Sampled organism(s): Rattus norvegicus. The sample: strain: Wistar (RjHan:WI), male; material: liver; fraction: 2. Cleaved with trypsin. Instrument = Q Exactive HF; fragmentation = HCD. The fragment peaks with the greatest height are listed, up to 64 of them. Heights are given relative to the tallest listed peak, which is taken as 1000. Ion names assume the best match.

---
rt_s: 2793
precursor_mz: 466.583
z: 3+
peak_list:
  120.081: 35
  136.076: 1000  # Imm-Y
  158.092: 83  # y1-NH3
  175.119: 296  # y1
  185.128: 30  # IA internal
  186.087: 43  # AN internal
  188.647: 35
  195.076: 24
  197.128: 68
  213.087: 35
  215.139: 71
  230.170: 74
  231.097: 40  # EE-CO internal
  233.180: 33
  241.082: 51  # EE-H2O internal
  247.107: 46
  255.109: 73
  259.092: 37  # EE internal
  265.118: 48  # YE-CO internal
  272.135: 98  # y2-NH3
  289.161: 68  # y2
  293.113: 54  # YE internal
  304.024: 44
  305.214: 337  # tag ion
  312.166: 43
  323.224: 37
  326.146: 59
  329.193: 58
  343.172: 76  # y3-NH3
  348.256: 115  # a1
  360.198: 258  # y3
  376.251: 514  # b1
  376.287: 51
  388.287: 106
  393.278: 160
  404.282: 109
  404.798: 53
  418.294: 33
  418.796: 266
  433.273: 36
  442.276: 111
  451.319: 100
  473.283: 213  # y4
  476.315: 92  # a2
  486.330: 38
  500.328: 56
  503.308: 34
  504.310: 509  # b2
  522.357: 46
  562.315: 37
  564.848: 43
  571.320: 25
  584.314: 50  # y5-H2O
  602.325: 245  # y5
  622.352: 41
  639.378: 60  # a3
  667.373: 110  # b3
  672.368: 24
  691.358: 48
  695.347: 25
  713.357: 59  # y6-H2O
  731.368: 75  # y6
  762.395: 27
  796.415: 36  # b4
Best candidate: [+304.2071]-AQYEEIANR 99%
Modified residues: a TMTpro tag on the N-terminus | Share of listed intensity explained: 68%